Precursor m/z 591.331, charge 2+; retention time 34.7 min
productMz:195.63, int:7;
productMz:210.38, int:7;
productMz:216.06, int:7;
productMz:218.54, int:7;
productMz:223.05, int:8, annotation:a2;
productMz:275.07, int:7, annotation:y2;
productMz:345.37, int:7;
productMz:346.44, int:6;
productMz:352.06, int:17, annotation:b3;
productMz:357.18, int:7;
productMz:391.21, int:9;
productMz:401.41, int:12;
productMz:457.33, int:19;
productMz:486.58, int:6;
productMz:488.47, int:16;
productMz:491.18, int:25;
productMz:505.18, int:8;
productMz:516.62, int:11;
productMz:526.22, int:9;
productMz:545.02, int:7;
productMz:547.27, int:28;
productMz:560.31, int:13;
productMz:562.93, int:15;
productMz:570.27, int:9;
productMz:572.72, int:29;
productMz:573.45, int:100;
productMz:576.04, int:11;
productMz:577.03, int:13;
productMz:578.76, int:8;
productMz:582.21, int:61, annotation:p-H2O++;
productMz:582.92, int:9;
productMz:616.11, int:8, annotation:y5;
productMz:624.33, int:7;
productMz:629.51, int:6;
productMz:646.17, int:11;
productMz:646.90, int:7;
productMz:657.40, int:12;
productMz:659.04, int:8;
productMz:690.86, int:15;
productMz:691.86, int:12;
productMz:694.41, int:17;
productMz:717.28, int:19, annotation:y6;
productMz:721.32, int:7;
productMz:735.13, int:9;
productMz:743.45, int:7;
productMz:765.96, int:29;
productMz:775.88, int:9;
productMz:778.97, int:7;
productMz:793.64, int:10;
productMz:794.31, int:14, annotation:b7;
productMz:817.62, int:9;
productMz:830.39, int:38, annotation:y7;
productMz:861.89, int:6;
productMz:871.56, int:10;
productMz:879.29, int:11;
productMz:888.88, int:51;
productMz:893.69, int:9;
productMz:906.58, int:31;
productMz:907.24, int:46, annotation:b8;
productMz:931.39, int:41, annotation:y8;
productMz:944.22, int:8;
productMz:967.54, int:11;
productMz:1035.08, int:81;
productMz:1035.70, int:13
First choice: SYTITDIIKQ
Estimated confidence: 0.90
Modified residues: none; Chemical formula: C53H88N12O18; Share of listed intensity explained: 24%; Cleavages seen: 6 of 9; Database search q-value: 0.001; Protein match: GntR family transcriptional regulator (C8U37_12012, A0A2T5ID70); Location: 228-237; Residues whose order the peaks leave open: S1-Y2, D6-I7, K9-Q10

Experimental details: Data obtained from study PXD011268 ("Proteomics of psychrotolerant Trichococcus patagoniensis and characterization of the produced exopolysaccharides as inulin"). The sample material stems from Trichococcus patagoniensis. For digestion, trypsin was used. Instrument = LTQ Orbitrap; fragmentation = CID. MS2 resolution: low (0.5 m/z tolerance).